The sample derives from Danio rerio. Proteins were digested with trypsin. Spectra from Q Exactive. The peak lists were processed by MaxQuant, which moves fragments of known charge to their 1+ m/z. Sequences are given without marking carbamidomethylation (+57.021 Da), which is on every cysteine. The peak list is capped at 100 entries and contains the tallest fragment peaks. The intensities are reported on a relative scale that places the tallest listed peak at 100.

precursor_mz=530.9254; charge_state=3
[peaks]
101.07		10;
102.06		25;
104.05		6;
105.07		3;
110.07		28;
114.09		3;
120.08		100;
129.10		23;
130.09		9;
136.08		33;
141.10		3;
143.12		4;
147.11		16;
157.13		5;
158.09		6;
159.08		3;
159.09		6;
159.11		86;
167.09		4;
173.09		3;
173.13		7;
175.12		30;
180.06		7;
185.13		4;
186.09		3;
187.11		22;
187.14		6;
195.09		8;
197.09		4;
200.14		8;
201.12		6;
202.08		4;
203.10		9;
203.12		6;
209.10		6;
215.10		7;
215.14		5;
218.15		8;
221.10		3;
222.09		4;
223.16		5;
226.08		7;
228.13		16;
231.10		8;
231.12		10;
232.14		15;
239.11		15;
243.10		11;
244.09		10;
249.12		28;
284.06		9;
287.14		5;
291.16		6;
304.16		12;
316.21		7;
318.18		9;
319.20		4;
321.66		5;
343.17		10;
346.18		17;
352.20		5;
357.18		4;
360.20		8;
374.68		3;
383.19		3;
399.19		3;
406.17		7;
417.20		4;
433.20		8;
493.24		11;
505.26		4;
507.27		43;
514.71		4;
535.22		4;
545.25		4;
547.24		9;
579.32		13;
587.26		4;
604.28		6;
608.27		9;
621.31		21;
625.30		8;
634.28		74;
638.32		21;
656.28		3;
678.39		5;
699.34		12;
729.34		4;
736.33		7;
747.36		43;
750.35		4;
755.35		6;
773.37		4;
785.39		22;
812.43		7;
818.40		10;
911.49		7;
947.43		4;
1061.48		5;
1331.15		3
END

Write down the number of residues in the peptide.
It contains 14 residues.

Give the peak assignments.
mz,ion
159.11,a(2)
634.28,y(5)
747.36,y(6)
175.12,y(1)
102.06,immonium E
187.11,b(2)
304.16,y(2)
818.40,y(7)
547.24,y(4)
433.20,y(3)
755.35,b(7)-18
158.09,y(1)-17
287.14,y(2)-17
1061.48,y(9)
729.34,y(6)-18
357.18,internal ELN
417.20,b(4)
773.37,b(7)
399.19,b(4)-18

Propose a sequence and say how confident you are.
SVTELNEALSNEER - secure

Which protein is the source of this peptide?
14-3-3 protein gamma-1 (ywhag1, Q6PC29), residues 29 to 42; the same sequence is also encoded elsewhere (other genes: 1).

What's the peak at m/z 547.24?
You are looking at y(4) at m/z 547.24, which corresponds to the last 4 residues (NEER), charge 1+.

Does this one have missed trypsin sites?
It has none.

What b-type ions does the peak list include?
b2, b4 and b7.